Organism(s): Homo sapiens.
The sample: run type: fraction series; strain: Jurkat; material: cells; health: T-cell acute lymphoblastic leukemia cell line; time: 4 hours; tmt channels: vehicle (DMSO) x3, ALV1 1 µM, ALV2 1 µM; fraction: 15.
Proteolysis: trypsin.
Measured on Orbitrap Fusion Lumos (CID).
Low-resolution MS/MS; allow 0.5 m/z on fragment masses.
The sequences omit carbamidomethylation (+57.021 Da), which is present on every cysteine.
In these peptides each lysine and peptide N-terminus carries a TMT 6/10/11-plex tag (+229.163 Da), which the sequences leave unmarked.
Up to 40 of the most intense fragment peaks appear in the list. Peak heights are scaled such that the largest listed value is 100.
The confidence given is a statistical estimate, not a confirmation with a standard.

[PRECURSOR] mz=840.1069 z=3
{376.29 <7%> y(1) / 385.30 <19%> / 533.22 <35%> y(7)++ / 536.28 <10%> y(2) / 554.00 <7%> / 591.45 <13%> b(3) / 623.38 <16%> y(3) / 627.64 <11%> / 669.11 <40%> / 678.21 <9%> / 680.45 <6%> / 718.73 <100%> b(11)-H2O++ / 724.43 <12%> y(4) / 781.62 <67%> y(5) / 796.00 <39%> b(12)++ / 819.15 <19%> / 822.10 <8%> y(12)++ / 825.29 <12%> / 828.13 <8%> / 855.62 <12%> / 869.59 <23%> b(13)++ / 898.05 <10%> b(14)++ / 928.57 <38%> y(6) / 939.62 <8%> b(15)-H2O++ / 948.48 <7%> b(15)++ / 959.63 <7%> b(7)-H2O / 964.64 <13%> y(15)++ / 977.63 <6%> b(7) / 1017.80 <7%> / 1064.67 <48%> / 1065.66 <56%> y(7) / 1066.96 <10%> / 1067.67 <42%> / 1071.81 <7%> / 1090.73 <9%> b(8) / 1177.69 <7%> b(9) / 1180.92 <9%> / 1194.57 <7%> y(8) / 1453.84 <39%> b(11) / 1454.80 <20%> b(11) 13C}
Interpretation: TIFPTSTISFEHFGTSCK
Estimated confidence: 0.99
Other contenders: none in contention
Molecular formula: C109[13C]8H178N24[15N]2O33S | Precursor error: +0.4 ppm | Share of listed intensity explained: 68% | Bonds covered: 13 of 17 | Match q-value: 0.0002 | Protein match: Protein SCAF11 (SCAF11, Q99590) | Species: Homo sapiens | Observed mass: 2517.299 Da | Residues whose order the peaks leave open: T1-F3, P4-S6